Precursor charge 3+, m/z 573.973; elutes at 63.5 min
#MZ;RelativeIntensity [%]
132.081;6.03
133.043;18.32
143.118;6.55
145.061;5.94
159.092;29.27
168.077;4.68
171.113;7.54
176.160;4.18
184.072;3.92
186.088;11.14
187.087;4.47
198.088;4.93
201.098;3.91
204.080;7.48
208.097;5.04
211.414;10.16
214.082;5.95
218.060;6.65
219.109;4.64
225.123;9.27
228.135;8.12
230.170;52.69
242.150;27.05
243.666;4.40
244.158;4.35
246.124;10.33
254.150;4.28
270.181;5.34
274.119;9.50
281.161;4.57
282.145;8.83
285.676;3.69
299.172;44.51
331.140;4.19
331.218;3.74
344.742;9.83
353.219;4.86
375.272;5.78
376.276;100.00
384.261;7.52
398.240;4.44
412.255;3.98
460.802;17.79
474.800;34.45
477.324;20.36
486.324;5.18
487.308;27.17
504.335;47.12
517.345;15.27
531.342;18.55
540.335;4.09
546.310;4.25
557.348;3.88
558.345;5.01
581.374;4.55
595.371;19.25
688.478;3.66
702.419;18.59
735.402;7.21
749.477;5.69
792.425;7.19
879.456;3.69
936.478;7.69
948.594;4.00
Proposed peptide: LQGIVSWGSGC[Carbamidomethyl]AQK[TMT6plex], 0.99
Modifications: carbamidomethylation on C11 and a TMT 6/10/11-plex tag on K14; Molecular formula: C72[13C]4H123N20[15N]O22S; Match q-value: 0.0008; Protein match: Serine protease 1 (PRSS1, P00760); Protein's organism: Bos taurus
Peak annotations: 133.04 is imm. C(cam) | 143.12 is int GI-CO | 145.06 is int GS | 159.09 is imm. W | 171.11 is int GI | 186.09 is int QG | 218.06 is int GC[Carbamidomethyl] | 225.12 is b_2-NH3 | 230.17 is tag ion | 242.15 is b_2 | 244.16 is y_2-NH3 2+ | 246.12 is int SW-CO | 270.18 is int GIV | 274.12 is int SW | 281.16 is b_3-H2O | 282.15 is b_3-NH3 | 299.17 is b_3 | 331.14 is int SWG | 376.28 is y_1 | 384.26 is a_4 | 398.24 is int QGIV | 412.26 is b_4 | 486.32 is y_2-H2O | 487.31 is y_2-NH3 | 504.34 is y_2 | 558.35 is y_3-NH3 | 735.40 is y_4 | 792.43 is y_5 | 879.46 is y_6 | 936.48 is y_7

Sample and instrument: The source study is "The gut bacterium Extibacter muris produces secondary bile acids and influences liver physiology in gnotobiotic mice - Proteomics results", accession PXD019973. The sample was sourced from Mus musculus. Sample conditions: material: liver. Enzyme used for proteolysis: trypsin. The data come from Q Exactive HF.